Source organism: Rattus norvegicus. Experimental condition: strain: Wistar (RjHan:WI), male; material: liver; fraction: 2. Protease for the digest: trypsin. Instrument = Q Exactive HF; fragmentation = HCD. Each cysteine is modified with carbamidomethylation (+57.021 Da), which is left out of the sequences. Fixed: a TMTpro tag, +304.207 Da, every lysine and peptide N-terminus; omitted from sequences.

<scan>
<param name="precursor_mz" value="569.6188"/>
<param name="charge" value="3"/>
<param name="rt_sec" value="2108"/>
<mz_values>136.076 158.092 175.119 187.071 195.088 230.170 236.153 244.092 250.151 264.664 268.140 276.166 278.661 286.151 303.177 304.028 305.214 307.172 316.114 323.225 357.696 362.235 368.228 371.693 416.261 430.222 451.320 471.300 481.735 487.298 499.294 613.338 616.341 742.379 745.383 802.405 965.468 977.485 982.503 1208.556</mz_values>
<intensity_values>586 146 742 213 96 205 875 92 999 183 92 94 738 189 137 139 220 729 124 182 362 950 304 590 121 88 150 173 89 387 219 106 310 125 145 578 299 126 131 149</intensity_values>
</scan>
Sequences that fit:
1. GHGGEYGEEALQR - firm, 99%
PTMs: only the fixed ones
Theoretical neutral mass: 1705.8345 Da
Precursor mass error: +0.1 ppm
Share of listed intensity explained: 76%
Termini: one end was not made by the enzyme
Interpreted peaks: 250.151: b2++; 362.235: b1; 175.119: y1; 278.661: b3++; 307.172: b4++; 371.693: b5++; 136.076: immonium Y; 802.405: y7; 487.298: y4; 616.341: y5; 965.468: y8; 305.214: cleaved tag; 499.294: b2; 187.071: internal GE; 286.151: y2-NH3; 471.300: a2; 1208.556: y11; 158.092: y1-NH3; 745.383: y6; 303.177: y2; 742.379: b5; 316.114: internal GEE; 416.261: y3; 613.338: b4; 195.088: internal HG; 244.092: internal GGE; 481.735: b7++